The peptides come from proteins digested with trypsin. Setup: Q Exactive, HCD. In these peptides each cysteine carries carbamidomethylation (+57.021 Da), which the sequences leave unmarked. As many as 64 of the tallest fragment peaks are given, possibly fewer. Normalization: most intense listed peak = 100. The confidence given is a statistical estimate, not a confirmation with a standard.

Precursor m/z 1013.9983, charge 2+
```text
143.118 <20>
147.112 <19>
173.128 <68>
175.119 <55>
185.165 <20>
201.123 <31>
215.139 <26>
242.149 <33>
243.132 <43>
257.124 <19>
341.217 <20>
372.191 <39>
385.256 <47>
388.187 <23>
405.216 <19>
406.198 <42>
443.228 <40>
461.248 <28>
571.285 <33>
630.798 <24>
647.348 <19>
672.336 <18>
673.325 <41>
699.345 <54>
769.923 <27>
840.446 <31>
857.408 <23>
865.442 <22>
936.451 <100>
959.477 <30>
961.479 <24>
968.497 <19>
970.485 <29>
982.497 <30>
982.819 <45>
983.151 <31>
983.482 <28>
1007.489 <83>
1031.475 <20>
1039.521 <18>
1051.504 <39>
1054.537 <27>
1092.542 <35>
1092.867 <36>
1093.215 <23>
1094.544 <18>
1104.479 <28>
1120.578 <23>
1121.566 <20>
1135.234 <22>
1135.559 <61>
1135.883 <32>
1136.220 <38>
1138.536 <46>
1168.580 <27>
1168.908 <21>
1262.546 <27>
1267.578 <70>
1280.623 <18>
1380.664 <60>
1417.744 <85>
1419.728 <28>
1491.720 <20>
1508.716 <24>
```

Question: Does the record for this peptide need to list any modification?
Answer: No modification to report.

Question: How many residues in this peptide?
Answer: Number of residues: 18.

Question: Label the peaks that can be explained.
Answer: 147.112: y1 +K; 865.442: y8; 1051.504: y10 +GE; 1138.536: y11 +S; 1267.578: y12 +E; 1380.664: y13 +I; 1508.716: y14 +Q; 243.132: b2 +EL; 406.198: b3 +Y; 647.348: b5 +LQ; 201.123: y2-NH3; 388.187: b3-H2O; 959.477: b8-NH3; 215.139: a2

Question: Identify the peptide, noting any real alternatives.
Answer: ELYLQIESGESNFADLAK (confidence 0.99)

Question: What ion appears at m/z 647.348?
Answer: The ion b5 gives the peak at m/z 647.348; it corresponds to the first 5 residues (ELYLQ), charge 1+.

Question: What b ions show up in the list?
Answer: b2, b3 and b5.